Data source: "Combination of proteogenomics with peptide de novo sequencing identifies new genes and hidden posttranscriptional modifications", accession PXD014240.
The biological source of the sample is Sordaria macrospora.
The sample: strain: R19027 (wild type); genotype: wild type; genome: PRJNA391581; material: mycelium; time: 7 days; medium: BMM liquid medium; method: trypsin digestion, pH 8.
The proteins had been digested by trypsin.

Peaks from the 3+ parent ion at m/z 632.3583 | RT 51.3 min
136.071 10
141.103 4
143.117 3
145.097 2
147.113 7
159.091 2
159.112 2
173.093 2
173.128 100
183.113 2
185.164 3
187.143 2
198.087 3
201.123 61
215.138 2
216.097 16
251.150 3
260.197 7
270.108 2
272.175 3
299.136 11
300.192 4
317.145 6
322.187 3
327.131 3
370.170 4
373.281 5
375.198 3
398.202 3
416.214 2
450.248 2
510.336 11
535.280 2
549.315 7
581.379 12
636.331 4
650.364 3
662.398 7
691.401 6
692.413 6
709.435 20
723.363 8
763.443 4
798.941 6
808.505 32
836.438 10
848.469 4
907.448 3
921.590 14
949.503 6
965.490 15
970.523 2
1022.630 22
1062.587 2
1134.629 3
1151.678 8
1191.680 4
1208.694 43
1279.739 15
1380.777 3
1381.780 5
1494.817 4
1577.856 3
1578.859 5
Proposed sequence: SLVTNTAGETIVQAHIIK (99%)
Modified residues: none; Theoretical neutral mass: 1894.0524 Da; Precursor error: +0.4 ppm; Matched intensity: 76%; Bonds covered: 16 of 17; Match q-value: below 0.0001; Neutral mass: 1894.053 Da; Stretches of unproven order: S1-L2
Ion assignments:
- 173.128: a2+
- 201.123: b2+
- 1208.694: y11+
- 808.505: y7+
- 1022.630: y9+
- 709.435: y6+
- 216.097: int(TN)
- 1279.739: y12+
- 921.590: y8+
- 581.379: y5+
- 299.136: int(TNT-H2O)
- 510.336: y4+
- 1151.678: y10+
- 147.113: y1+
- 260.197: y2+
- 692.413: y6-NH3+
- 317.145: int(TNT)
- 373.281: y3+
- 1578.859: y15-NH3+
- 1494.817: y14+
- 1191.680: y11-NH3+
- 300.192: b3+
- 322.187: int(AHI)
- 198.087: int(TN-H2O)
- 1577.856: y15-H2O+
- 1380.777: y13+
- 251.150: int(HI)
- 416.214: int(VTNT)
- 145.097: int(TA-CO)
- 450.248: int(QAHI)
- 173.093: int(TA)
- 215.138: int(TI)
- 183.113: b2-H2O+
- 187.143: y3++